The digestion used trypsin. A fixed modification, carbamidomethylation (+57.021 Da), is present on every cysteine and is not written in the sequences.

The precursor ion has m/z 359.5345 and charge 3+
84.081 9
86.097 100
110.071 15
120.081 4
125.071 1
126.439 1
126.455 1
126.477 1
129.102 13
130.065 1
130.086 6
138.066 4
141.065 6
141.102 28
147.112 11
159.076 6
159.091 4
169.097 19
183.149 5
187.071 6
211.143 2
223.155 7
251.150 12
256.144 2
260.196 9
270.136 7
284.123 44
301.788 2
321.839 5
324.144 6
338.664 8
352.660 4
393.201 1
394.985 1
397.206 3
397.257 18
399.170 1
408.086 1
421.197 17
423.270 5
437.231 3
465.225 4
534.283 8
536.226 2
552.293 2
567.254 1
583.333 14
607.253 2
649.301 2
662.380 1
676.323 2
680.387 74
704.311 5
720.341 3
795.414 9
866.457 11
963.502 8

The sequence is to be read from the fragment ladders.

Neutral mass 1075.582 Da (precursor m/z 359.5345, 3+).

Here is the y series, read from the C-terminus and starting from water plus a proton (19.018):
y1 147.112: +128.094 = K
y2 260.196: +113.084 = L/I
y3 397.257: +137.061 = H
y4 583.333: +186.076 = W
y5 680.387: +97.054 = P
y6 795.414: +115.027 = D
y7 866.457: +71.043 = A
y8 963.502: +97.045 = P
Remainder from the last y ion to MH+: 113.09 = L/I

Here is the b series, read from the N-terminus and starting from a proton (1.007):
b2 211.143: +210.136 = a mass that would fit L/I + P
b? 397.206: +186.063 = a mass that would fit W, or A + D, or E + G

Sequence matched: LPADPWHIK (theoretical mass 1075.581 Da). The steps do not tell L from I, so the letters chosen there are not shown by the ladders.

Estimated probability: 99%
Marked peaks: K-17 immonium at 84.081 | L/I immonium at 86.097 | H immonium at 110.071 | y1-18 at 129.102 | y1-17 at 130.086 | int(PA-28) at 141.102 | y1 at 147.112 | int(AD-28) at 159.076 | W immonium at 159.091 | int(PA) at 169.097 | a2 at 183.149 | int(AD) at 187.071 | b2 at 211.143 | int(HI-28) at 223.155 | int(HI) at 251.150 | y2 at 260.196 | int(PAD) at 284.123 | y8^3 at 321.839 | int(WH) at 324.144 | b4 at 397.206 | y3 at 397.257 | int(PWH) at 421.197 | int(WHI) at 437.231 | int(PWHI) at 534.283 | int(DPWH) at 536.226 | int(PADPW) at 567.254 | y4 at 583.333 | y5 at 680.387 | int(PADPWH) at 704.311 | y6 at 795.414 | y7 at 866.457 | y8 at 963.502